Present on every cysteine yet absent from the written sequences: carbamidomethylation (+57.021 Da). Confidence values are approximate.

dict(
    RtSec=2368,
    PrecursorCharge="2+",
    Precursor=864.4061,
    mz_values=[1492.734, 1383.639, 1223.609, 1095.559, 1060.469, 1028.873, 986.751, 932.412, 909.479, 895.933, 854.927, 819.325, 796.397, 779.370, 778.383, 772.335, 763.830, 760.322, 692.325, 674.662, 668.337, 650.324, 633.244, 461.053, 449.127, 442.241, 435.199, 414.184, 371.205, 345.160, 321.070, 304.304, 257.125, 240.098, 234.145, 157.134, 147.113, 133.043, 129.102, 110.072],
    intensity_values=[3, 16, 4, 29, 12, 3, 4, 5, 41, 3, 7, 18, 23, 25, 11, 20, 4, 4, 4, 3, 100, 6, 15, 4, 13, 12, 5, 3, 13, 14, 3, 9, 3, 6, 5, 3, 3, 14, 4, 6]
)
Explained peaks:
- 147.113: y(1)
- 234.145: y(2)
- 371.205: y(3)
- 442.241: y(4)
- 668.337: y(6)
- 796.397: y(7)
- 909.479: y(8)
- 1095.559: y(9)
- 1223.609: y(10)
- 1383.639: y(11)
- 692.325: y(11)^2+
- 772.335: y(12)^2+
- 345.160: b(3)
- 633.244: b(5)
- 819.325: b(6)
- 932.412: b(7)
- 1060.469: b(8)
- 129.102: y(1)-H2O
- 650.324: y(6)-H2O
- 778.383: y(7)-H2O
- 779.370: y(7)-NH3
- 763.830: y(12)-NH3^2+
- 157.134: a(2)
- 321.070: internal CC
- 435.199: internal PEAH
- 449.127: internal CCQ
- 110.072: imm. H
- 133.043: imm. C(cam)
Proposed sequence: ALCCQWLQPEAHSK, probability 99%
Modifications: only the fixed ones
Chemical formula: C74H114N22O22S2
Error: +3.3 ppm
Taxon: Homo sapiens
Order taken from the database: A1-L2, P9-E10

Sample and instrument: The sample analysed here came from Homo sapiens. Sample conditions: strain: U2OS; material: cells; method: Q Exactive HF; fraction: F4. Protease: trypsin. Precursors were fragmented using HCD.